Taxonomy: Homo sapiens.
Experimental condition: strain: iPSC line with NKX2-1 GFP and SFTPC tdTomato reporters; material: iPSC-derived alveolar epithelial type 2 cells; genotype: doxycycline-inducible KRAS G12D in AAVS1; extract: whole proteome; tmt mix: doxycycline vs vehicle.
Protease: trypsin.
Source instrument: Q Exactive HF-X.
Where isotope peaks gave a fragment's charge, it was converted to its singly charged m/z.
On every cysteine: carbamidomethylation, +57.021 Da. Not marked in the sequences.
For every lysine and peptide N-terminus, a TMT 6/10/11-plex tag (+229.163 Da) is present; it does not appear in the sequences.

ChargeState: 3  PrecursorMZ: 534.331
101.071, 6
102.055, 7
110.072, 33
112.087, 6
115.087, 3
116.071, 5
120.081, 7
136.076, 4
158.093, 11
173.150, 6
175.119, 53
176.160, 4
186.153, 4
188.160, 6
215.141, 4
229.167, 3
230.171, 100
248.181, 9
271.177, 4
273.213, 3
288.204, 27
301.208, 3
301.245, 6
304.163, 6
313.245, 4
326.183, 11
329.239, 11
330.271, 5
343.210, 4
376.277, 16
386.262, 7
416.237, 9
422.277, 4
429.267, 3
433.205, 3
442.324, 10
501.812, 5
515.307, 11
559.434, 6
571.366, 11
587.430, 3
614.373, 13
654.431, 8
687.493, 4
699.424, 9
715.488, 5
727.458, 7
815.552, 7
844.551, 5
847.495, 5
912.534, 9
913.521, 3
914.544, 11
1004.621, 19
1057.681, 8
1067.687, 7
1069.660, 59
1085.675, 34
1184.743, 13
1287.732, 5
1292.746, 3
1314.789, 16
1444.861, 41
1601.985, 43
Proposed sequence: KQQLEVELR
Chance of being right: 0.99
PTMs: only the fixed ones; Calculated mass: 1599.9714 Da; Matched intensity: 38%; Backbone bonds with an ion: 7 of 8; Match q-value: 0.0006; Species: Homo sapiens; Neutral mass: 1599.971 Da; Residues the ladder does not order: L4-E5
Fragment annotation:
175.119: y1
288.204: y2
587.430: b1
715.488: b2
422.277: b3++
1085.675: b5
1184.743: b6
158.093: y1-NH3
271.177: y2-NH3
559.434: a1
687.493: a2
815.552: a3
1057.681: a5
101.071: Imm-Q
102.055: Imm-E
112.087: Imm-R-NH3
230.171: tag ion